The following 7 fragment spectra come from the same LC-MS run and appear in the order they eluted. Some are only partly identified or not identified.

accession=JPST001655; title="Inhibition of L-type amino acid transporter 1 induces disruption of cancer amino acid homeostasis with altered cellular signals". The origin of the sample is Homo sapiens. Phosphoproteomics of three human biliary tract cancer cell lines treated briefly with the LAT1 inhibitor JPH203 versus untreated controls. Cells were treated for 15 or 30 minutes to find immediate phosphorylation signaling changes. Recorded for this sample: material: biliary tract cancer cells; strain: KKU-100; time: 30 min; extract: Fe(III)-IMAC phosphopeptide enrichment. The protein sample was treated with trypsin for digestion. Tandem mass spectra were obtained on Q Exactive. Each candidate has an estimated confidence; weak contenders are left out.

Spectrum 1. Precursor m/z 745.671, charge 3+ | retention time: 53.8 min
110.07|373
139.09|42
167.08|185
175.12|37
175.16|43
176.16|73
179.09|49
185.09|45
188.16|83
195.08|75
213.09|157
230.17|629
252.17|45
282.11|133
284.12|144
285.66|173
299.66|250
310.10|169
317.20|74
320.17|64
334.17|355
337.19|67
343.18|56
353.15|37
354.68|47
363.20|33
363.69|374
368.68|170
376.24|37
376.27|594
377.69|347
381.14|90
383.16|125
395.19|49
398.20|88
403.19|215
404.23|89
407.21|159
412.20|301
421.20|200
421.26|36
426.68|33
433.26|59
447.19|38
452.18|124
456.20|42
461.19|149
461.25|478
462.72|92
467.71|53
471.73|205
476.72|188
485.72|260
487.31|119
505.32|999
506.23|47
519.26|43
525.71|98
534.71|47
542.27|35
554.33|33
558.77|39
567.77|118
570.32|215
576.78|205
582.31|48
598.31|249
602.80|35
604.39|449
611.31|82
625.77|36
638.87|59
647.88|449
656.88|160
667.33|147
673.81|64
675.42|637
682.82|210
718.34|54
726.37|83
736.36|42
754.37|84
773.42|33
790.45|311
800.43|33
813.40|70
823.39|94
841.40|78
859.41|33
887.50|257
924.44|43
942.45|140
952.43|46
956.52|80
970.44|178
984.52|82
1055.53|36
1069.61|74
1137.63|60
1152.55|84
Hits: {"[TMT6plex]-SSGHS[Phospho]SSELS[Phospho]PDAVEK[TMT6plex]": "95%", "[TMT6plex]-SSGHSS[Phospho]SELS[Phospho]PDAVEK[TMT6plex]": "5%"}
Positional isomers that this scan does not fully resolve.
PTMs: a TMT 6/10/11-plex tag on the N-terminus, phosphorylation on S5, phosphorylation on S10 and a TMT 6/10/11-plex tag on K16
From protein: Serine/arginine repetitive matrix protein 2 (SRRM2, Q9UQ35)
Organism: Homo sapiens
Peak identities, taking the likeliest candidate:
376.27 → y1
505.32 → y2
604.39 → y3
675.42 → y4
790.45 → y5
887.50 → y6
317.20 → b1
404.23 → b2
461.25 → b3
598.31 → b4
299.66 → b4 2+
383.16 → b5 2+
426.68 → b6 2+
534.71 → b8 2+
487.31 → y2-H2O
773.42 → y5-NH3
956.52 → y7-H3PO4
1069.61 → y8-H3PO4
667.33 → b5-H3PO4
334.17 → b5-H3PO4 2+
754.37 → b6-H3PO4
377.69 → b6-H3PO4 2+
841.40 → b7-H3PO4
421.20 → b7-H3PO4 2+
461.19 → b7-H2O 2+
970.44 → b8-H3PO4
485.72 → b8-H3PO4 2+
525.71 → b8-H2O 2+
542.27 → b9-H3PO4 2+
625.77 → b10-H3PO4 2+
376.24 → a2
433.26 → a3
570.32 → a4
185.09 → internal PD-CO
213.09 → internal PD
284.12 → internal PDA
110.07 → imm. H
230.17 → whole tag

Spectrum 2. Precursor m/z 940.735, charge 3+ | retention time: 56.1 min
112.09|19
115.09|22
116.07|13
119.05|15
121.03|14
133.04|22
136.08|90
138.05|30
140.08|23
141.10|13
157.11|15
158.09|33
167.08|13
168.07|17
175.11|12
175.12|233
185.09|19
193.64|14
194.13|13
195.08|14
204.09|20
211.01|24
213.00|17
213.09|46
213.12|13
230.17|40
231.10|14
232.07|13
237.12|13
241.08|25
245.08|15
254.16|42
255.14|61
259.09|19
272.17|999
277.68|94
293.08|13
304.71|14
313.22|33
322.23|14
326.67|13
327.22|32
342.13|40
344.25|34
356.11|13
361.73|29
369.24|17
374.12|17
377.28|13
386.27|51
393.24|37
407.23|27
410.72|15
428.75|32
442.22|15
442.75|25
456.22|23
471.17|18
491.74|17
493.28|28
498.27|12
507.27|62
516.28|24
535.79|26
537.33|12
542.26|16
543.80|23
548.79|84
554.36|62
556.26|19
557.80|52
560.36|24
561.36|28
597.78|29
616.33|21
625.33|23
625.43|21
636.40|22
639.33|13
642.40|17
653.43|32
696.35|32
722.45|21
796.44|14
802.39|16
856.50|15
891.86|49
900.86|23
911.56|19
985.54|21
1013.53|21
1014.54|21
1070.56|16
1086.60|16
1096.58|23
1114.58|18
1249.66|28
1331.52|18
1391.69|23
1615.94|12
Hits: {"[TMT6plex]-RVS[Phospho]VC[Carbamidomethyl]AETYNPDEEEEDTDPR": "99%"}
PTMs: a TMT 6/10/11-plex tag on the N-terminus, phosphorylation on S3 and carbamidomethylation on C5
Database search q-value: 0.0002
From protein: cAMP-dependent protein kinase type II-alpha regulatory subunit (PRKAR2A, P13861)
Organism: Homo sapiens
Peak identities:
175.12 → y1
272.17 → y2
1331.52 → y11
386.27 → b1
193.64 → b1 2+
326.67 → b3 2+
456.22 → b5 2+
491.74 → b6 2+
556.26 → b7 2+
157.11 → y1-H2O
158.09 → y1-NH3
254.16 → y2-H2O
255.14 → y2-NH3
554.36 → b3-H3PO4
277.68 → b3-H3PO4 2+
653.43 → b4-H3PO4
327.22 → b4-H3PO4 2+
407.23 → b5-H3PO4 2+
442.75 → b6-H3PO4 2+
1013.53 → b7-H3PO4
507.27 → b7-H3PO4 2+
1114.58 → b8-H3PO4
557.80 → b8-H3PO4 2+
597.78 → b8-H2O 2+
639.33 → b9-H3PO4 2+
1391.69 → b10-H3PO4
696.35 → b10-H3PO4 2+
802.39 → b12-H3PO4 2+
185.09 → internal PD-CO
213.09 → internal PD
231.10 → internal ET
232.07 → internal C[Carbamidomethyl]A
241.08 → internal EE-H2O
245.08 → internal DE
259.09 → internal EE
342.13 → internal PDE
356.11 → internal DEE-H2O
374.12 → internal DEE
471.17 → internal PDEE
112.09 → imm. R-NH3
133.04 → imm. C(cam)
136.08 → imm. Y
230.17 → whole tag
1014.54 → b7-H3PO4 isotope

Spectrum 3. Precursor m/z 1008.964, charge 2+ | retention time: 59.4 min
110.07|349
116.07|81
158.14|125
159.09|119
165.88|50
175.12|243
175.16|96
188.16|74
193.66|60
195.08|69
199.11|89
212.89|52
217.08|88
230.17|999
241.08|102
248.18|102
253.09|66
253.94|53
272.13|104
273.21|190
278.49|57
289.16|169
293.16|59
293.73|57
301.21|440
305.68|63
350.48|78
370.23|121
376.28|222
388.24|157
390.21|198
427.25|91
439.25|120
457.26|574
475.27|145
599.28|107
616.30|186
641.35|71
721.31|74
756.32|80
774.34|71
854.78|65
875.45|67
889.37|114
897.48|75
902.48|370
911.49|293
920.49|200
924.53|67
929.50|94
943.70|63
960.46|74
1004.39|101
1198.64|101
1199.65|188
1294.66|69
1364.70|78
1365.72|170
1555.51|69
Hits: {"[TMT6plex]-ASS[Phospho]PS[Phospho]PLTIGTPESQR": "65%", "[TMT6plex]-ASS[Phospho]PSPLTIGT[Phospho]PESQR": "10%", "[TMT6plex]-ASSPS[Phospho]PLTIGT[Phospho]PESQR": "5%"}
Positional isomers that this scan does not fully resolve.
Peak identities, taking the likeliest candidate:
175.12 → y1
390.21 → y3
616.30 → y5
1198.64 → y11
301.21 → b1
388.24 → b2
599.28 → y5-NH3
370.23 → b2-H2O
457.26 → b3-H3PO4
721.31 → b5-H3PO4
273.21 → a1
230.17 → whole tag

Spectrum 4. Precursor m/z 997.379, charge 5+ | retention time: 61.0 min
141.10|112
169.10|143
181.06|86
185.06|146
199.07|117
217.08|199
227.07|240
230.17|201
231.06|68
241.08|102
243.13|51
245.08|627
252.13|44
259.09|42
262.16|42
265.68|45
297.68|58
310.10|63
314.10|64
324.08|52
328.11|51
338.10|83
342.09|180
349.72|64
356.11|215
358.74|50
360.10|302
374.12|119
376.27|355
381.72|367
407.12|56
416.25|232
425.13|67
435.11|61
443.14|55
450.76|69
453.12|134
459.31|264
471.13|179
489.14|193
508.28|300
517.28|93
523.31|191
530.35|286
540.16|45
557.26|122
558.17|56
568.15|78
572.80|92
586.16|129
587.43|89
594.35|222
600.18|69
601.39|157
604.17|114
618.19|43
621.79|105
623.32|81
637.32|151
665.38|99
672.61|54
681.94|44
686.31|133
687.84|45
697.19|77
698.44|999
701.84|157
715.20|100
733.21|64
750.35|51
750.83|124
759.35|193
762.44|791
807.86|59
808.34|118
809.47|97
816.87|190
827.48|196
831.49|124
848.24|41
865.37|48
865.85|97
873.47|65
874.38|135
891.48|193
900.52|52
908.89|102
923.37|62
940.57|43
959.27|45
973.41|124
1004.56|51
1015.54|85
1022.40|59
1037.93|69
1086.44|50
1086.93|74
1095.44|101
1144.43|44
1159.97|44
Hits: {"[TMT6plex]-K[TMT6plex]EDS[Phospho]DEEEDDDS[Phospho]EEDEEDDEDEDEDEDEIEPAAM[Oxidation]K[TMT6plex]": "99%"}
PTMs: a TMT 6/10/11-plex tag on the N-terminus, a TMT 6/10/11-plex tag on K1, phosphorylation on S4, phosphorylation on S12, oxidation on M34 and a TMT 6/10/11-plex tag on K35
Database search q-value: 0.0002
From protein: Nucleolin (NCL, P19338)
Organism: Homo sapiens
Peak identities:
376.27 → y1
523.31 → y2
262.16 → y2 2+
594.35 → y3
297.68 → y3 2+
665.38 → y4
762.44 → y5
381.72 → y5 2+
891.48 → y6
1004.56 → y7
587.43 → b1
358.74 → b2 2+
831.49 → b3
416.25 → b3 2+
557.26 → b5 2+
621.79 → b6 2+
686.31 → b7 2+
750.83 → b8 2+
808.34 → b9 2+
865.85 → b10 2+
923.37 → b11 2+
459.31 → y2-CH4SO
530.35 → y3-CH4SO
265.68 → y3-CH4SO 2+
601.39 → y4-CH4SO
698.44 → y5-CH4SO
349.72 → y5-CH4SO 2+
827.48 → y6-CH4SO
873.47 → y6-H2O
940.57 → y7-CH4SO
900.52 → b4-H3PO4
450.76 → b4-H3PO4 2+
1015.54 → b5-H3PO4
508.28 → b5-H3PO4 2+
572.80 → b6-H3PO4 2+
637.32 → b7-H3PO4 2+
701.84 → b8-H3PO4 2+
759.35 → b9-H3PO4 2+
816.87 → b10-H3PO4 2+
874.38 → b11-H3PO4 2+
1022.40 → b13-H3PO4 2+
1086.93 → b14-H3PO4 2+
1144.43 → b15-H3PO4 2+
342.09 → internal EDD-H2O
356.11 → internal DEE-H2O
360.10 → internal EDD
374.12 → internal DEE
489.14 → internal EEDD
230.17 → whole tag

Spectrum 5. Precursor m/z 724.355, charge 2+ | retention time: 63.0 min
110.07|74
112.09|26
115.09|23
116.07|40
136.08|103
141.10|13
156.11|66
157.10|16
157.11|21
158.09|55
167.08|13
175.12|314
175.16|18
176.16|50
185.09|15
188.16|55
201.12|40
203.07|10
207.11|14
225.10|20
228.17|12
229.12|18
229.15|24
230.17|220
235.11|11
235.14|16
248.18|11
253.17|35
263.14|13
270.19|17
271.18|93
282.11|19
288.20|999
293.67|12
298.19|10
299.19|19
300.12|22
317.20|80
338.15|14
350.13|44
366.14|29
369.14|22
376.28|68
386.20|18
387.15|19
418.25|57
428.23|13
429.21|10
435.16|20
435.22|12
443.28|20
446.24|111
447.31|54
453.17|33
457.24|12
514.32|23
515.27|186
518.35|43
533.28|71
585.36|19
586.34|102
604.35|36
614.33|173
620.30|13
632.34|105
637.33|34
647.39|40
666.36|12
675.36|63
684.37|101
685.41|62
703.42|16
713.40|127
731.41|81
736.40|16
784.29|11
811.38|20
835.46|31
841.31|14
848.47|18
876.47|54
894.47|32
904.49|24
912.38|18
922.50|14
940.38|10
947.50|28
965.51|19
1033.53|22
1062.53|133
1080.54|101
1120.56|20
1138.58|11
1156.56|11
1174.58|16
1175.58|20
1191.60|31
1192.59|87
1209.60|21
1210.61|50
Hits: {"[TMT6plex]-SES[Phospho]VVYADIR": "99%"}
PTMs: a TMT 6/10/11-plex tag on the N-terminus and phosphorylation on S3
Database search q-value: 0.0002
From protein: Myelin protein zero-like protein 1 (MPZL1, O95297)
Organism: Homo sapiens
Peak identities:
175.12 → y1
288.20 → y2
637.33 → y5
736.40 → y6
835.46 → y7
317.20 → b1
446.24 → b2
811.38 → b5
157.11 → y1-H2O
158.09 → y1-NH3
270.19 → y2-H2O
271.18 → y2-NH3
386.20 → y3-NH3
457.24 → y4-NH3
620.30 → y5-NH3
904.49 → y8-H3PO4
1033.53 → y9-H3PO4
428.23 → b2-H2O
515.27 → b3-H3PO4
614.33 → b4-H3PO4
713.40 → b5-H3PO4
876.47 → b6-H3PO4
947.50 → b7-H3PO4
1062.53 → b8-H3PO4
418.25 → a2
675.36 → precursor-H3PO4 2+
201.12 → internal DI-CO
207.11 → internal YA-CO
229.12 → internal DI
235.11 → internal YA
235.14 → internal VY-CO
263.14 → internal VY
350.13 → internal YAD
366.14 → internal S[Phospho]VV
112.09 → imm. R-NH3
136.08 → imm. Y
230.17 → whole tag

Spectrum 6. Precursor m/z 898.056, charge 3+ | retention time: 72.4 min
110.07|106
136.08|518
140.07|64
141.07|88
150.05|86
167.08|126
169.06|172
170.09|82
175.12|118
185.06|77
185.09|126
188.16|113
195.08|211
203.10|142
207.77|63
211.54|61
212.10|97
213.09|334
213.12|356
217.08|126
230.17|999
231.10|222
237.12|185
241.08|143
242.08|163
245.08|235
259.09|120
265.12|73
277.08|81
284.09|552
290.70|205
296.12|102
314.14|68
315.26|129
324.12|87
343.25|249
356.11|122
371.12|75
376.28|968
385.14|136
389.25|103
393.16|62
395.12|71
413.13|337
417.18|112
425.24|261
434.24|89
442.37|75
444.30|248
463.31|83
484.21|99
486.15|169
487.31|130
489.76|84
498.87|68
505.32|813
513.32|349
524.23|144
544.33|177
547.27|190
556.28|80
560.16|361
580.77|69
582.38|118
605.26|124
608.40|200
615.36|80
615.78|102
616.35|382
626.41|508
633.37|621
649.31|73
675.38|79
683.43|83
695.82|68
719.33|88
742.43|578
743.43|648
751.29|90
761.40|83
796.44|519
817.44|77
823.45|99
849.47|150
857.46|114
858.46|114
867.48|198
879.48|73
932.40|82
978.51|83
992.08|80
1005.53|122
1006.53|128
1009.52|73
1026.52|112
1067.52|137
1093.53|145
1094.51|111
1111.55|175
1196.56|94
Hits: {"[TMT6plex]-LTS[Phospho]IGS[Phospho]DEDEETETYQEK[TMT6plex]": "98%"}
PTMs: a TMT 6/10/11-plex tag on the N-terminus, phosphorylation on S3, phosphorylation on S6 and a TMT 6/10/11-plex tag on K18
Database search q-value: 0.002
From protein: Solute carrier family 12 member 6 (SLC12A6, Q9UHW9)
Organism: Homo sapiens
Peak identities:
376.28 → y1
505.32 → y2
633.37 → y3
796.44 → y4
1026.52 → y6
343.25 → b1
444.30 → b2
487.31 → y2-H2O
615.36 → y3-H2O
616.35 → y3-NH3
879.48 → y5-H2O
513.32 → b3-H3PO4
626.41 → b4-H3PO4
683.43 → b5-H3PO4
315.26 → a1
136.08 → imm. Y
230.17 → whole tag

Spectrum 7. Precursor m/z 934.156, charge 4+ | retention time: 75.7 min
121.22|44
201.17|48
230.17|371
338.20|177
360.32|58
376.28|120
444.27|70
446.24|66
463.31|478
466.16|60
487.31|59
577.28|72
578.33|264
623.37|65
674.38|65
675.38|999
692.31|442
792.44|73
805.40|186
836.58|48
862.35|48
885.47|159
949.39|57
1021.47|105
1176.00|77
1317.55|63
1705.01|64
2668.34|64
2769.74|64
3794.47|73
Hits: {"[TMT6plex]-DTMDLESS[Phospho]S[Phospho]SEEEK[TMT6plex]EDDDDALVPDSK[TMT6plex]": "30%", "[TMT6plex]-DTMDLESSS[Phospho]S[Phospho]EEEK[TMT6plex]EDDDDALVPDSK[TMT6plex]": "25%", "[TMT6plex]-DTMDLESS[Phospho]SS[Phospho]EEEK[TMT6plex]EDDDDALVPDSK[TMT6plex]": "25%"}
Positional isomers that this scan does not fully resolve.
Peak identities, taking the likeliest candidate:
376.28 → y1
463.31 → y2
578.33 → y3
675.38 → y4
338.20 → y4 2+
444.27 → y6 2+
446.24 → b2
577.28 → b3
692.31 → b4
805.40 → b5
1021.47 → b7
487.31 → internal EK[TMT6plex]
230.17 → whole tag